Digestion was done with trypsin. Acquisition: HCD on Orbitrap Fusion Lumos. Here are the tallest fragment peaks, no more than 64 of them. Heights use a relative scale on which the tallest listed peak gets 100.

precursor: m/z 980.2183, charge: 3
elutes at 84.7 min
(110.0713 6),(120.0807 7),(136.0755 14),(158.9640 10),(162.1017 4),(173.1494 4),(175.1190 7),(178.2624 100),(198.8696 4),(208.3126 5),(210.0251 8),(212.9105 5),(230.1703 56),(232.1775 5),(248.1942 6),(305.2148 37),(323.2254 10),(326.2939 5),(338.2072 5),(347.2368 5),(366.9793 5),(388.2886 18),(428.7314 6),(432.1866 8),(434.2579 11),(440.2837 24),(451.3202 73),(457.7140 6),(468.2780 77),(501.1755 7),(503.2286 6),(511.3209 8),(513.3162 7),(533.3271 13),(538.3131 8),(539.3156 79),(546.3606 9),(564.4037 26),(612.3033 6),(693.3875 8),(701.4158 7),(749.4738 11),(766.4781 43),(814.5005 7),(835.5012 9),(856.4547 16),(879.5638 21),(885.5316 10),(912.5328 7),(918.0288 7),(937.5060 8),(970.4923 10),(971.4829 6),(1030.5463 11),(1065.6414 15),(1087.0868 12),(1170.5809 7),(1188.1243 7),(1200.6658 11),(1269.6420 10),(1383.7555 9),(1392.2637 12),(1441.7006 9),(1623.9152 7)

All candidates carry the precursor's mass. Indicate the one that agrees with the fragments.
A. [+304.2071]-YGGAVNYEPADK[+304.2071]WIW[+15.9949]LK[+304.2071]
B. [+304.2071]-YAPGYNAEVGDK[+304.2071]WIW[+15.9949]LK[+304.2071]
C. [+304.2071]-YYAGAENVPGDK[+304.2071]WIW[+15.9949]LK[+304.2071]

The answer is B, [+304.2071]-YAPGYNAEVGDK[+304.2071]WIW[+15.9949]LK[+304.2071].

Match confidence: 90%
What each peak is:
imm(Y) 136.0755
tag ion 305.2148
int(PGYN) 432.1866
y4++ 440.2837
y1 451.3202
b1 468.2780
int(PGYNA) 503.2286
a2 511.3209
y5++ 533.3271
b2 539.3156
y2 564.4037
b4 693.3875
y6++ 749.4738
y3 766.4781
y8++ 835.5012
b5 856.4547
y4 879.5638
b12++ 937.5060
b6 970.4923
b13++ 1030.5463
y5 1065.6414
b14++ 1087.0868
b8 1170.5809
b15++ 1188.1243
y15++ 1200.6658
b9 1269.6420
b11 1441.7006